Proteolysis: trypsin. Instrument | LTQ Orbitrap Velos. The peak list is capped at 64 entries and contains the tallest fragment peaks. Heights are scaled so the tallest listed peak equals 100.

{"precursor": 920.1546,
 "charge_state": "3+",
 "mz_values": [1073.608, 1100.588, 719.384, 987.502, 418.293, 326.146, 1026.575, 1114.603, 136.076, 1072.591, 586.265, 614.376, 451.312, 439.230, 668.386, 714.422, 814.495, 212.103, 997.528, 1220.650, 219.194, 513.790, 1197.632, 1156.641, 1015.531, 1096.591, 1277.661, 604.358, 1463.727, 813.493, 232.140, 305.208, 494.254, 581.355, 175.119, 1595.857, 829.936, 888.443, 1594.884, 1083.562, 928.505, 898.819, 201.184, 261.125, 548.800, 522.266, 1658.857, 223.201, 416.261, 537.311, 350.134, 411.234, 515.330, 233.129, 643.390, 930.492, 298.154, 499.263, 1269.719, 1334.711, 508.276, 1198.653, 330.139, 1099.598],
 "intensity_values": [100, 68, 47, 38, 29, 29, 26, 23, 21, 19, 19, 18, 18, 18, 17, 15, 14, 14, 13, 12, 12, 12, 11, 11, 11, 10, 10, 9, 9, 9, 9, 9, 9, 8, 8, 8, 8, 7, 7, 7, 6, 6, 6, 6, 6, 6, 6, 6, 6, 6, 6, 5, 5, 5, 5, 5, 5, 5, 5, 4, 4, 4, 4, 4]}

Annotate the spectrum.
y1+ 175.119, y2+ 232.140, y4+ 416.261, y5+ 515.330, y6+ 643.390, y7+ 714.422, y8+ 813.493, y10+ 1073.608, y10++ 537.311, y11+ 1220.650, y15+ 1658.857, y15++ 829.936, b1+ 418.293, b3+ 604.358, b4+ 719.384, b6+ 930.492, b7+ 987.502, b8+ 1100.588, b9+ 1197.632, y11-CH4SO+ 1156.641, b8-NH3+ 1083.562, a8+ 1072.591, precursor-CH4SO+++ 898.819, internal PN 212.103, internal LM[Oxidation] 261.125, internal PNN 326.146, internal IPNN 439.230, internal PNNLM[Oxidation] 586.265, imm(Y) 136.076

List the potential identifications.
1) [iTRAQ8plex]-IGEDPNGIPNNLM[Oxidation]PYVAQVAIGR (99%)

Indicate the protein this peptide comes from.
UDP-glucose 4-epimerase (PTTT1_LOCUS38702, A0A8J9SSP5), residues 112 to 134.

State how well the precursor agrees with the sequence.
Theory gives m/z 920.1548; the error is then -0.2 ppm.

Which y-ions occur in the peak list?
y1, y2, y4, y5, y6, y7, y8, y10, y11 and y15.